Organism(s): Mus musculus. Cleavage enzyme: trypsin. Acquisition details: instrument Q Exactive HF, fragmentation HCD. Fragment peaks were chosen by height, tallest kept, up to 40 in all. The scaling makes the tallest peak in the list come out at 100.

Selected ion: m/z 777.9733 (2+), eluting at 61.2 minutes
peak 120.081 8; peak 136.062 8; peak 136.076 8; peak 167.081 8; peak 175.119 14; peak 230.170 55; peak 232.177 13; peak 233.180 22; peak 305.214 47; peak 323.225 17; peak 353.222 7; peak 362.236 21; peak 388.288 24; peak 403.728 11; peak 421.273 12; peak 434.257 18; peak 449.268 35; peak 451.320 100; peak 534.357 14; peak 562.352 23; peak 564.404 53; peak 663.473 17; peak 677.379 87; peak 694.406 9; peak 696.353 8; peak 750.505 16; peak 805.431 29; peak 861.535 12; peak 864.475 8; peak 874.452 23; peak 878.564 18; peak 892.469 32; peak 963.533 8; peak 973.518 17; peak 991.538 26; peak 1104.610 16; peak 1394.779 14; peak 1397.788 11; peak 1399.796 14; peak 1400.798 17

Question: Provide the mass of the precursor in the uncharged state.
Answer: Mass (neutral) 1553.932 Da, computed as (m/z − 1.00728) × 2.

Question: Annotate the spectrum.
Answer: intact tag at 305.214 | b1 at 362.236 | a2 at 421.273 | b2 at 449.268 | y1 at 451.320 | a3 at 534.357 | b3 at 562.352 | y2 at 564.404 | y3 at 663.473 | b4 at 677.379 | y4 at 750.505 | b5 at 805.431 | y5-NH3 at 861.535 | a6 at 864.475 | b6-H2O at 874.452 | y5 at 878.564 | b6 at 892.469 | b7 at 991.538

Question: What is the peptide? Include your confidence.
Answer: (+304.21)-GSIDQSVLK(+304.21) (firm)